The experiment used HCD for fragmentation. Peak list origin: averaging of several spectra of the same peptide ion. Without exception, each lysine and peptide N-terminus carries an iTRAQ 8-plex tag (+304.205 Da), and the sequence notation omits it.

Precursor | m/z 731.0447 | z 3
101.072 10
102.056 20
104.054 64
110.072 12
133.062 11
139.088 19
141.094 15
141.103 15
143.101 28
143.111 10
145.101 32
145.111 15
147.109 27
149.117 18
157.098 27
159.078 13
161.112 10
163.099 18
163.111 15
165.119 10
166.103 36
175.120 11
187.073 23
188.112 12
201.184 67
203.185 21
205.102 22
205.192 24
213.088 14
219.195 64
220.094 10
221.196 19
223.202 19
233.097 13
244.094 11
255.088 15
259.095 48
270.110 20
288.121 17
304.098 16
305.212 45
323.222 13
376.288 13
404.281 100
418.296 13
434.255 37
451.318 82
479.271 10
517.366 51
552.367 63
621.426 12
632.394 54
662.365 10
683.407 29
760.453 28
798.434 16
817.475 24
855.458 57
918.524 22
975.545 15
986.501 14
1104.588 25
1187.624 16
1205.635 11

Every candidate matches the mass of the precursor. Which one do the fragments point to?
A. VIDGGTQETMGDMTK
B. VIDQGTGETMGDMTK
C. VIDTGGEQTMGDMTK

B. Matched b and y ions: 12 for A, 15 for B and 11 for C.

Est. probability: 99%
Assignments: 451.318: y1, 552.367: y2, 683.407: y3, 798.434: y4, 855.458: y5, 986.501: y6, 404.281: b1, 517.366: b2, 632.394: b3, 760.453: b4, 817.475: b5, 918.524: b6, 975.545: b7, 1104.588: b8, 1205.635: b9, 1187.624: b9-H2O, 376.288: a1, 159.078: internal GT, 187.073: internal GE, 205.102: internal TM-CO, 233.097: internal TM, 244.094: internal DQ, 270.110: internal TGE-H2O, 288.121: internal TGE, 304.098: internal MGD, 101.072: imm Q, 102.056: imm E, 104.054: imm M, 305.212: cleaved tag